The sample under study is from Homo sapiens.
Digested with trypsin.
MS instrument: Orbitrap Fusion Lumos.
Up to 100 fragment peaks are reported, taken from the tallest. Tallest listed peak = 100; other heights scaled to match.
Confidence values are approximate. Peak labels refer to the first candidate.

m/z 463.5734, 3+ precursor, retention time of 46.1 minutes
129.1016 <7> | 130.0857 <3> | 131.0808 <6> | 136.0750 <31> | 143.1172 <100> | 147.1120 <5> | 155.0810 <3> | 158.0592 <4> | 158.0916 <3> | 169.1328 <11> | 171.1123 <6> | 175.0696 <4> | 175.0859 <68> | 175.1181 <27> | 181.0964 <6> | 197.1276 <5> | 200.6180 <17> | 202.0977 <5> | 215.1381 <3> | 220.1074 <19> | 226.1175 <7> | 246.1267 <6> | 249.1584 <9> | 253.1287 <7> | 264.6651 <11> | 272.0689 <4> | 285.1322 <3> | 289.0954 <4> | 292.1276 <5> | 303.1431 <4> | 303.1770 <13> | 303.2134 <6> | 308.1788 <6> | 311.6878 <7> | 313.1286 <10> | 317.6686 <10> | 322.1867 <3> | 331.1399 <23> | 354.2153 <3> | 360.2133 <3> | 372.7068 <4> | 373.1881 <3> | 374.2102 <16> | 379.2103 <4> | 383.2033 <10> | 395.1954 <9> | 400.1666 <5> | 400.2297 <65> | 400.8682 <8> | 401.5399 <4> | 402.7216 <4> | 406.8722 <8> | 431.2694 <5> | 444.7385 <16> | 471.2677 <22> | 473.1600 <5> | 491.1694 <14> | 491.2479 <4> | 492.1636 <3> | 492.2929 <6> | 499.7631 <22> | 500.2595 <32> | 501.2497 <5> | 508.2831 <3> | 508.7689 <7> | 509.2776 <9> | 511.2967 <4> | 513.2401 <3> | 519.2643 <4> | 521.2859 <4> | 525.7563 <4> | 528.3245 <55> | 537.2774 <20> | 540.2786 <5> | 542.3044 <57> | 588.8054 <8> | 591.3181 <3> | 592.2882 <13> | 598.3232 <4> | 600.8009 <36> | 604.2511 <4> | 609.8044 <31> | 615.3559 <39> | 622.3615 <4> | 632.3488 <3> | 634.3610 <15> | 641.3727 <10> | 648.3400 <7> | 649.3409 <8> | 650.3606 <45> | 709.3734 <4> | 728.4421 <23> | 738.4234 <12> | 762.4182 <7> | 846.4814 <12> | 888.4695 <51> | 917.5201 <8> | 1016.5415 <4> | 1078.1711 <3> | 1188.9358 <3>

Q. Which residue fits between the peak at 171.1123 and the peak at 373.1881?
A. gap=202.0758; residue=tryptophan (W) with oxidation; residue mass=202.0742

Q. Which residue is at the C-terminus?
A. That is arginine (R).

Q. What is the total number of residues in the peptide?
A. 11 residues.

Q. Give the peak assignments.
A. 143.1172 a2 | 158.0916 y1-17 | 171.1123 b2 | 175.1181 y1 | 264.6651 y4^2+ | 303.2134 y2 | 308.1788 y5^2+ | 354.2153 internal-PQK | 373.1881 b3 | 406.8722 y9^3+ | 431.2694 y3 | 444.7385 y7^2+ | 491.1694 internal-W[Oxidation]QC[Carbamidomethyl] | 499.7631 y8-18^2+ | 500.2595 y8-17^2+ | 501.2497 b4 | 508.7689 y8^2+ | 511.2967 y4-17 | 528.3245 y4 | 598.3232 y5-17 | 600.8009 y9-18^2+ | 604.2511 internal-IW[Oxidation]QC[Carbamidomethyl] | 609.8044 y9^2+ | 615.3559 y5 | 728.4421 y6 | 888.4695 y7 | 1016.5415 y8

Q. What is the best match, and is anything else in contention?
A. GIW[Oxidation]QC[Carbamidomethyl]LSPQKR, probability 0.90